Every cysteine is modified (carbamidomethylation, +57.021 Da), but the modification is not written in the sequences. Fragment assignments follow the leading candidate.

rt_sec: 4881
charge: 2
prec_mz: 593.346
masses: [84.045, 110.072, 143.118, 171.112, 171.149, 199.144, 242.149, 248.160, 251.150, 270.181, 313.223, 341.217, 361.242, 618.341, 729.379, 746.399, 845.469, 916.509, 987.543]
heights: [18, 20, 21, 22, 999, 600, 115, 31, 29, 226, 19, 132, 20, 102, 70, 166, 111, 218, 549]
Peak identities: 84.045 = imm E-H2O; 143.118 = internal VA-CO; 171.112 = internal VA; 171.149 = a2; 199.144 = b2; 242.149 = internal QL; 248.160 = y2; 270.181 = b3; 313.223 = a4; 341.217 = b4; 361.242 = y3; 618.341 = y5; 729.379 = y6-NH3; 746.399 = y6; 845.469 = y7; 916.509 = y8; 987.543 = y9
Interpretation: VVAAVQEQLTK - 0.99
Modified residues: none
Theoretical neutral mass: 1184.6765 Da
Neutral mass: 1184.677 Da

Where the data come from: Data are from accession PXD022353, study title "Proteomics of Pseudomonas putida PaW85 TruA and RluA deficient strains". The sample material stems from Pseudomonas putida KT2440. The sample: strain: PaW85 (KT2440 isogenic); material: whole cells; genotype: wild type; medium: M9 glucose + casamino acids; time: mid-log phase. The enzyme used for digestion was trypsin. Spectra were acquired on LTQ Orbitrap XL.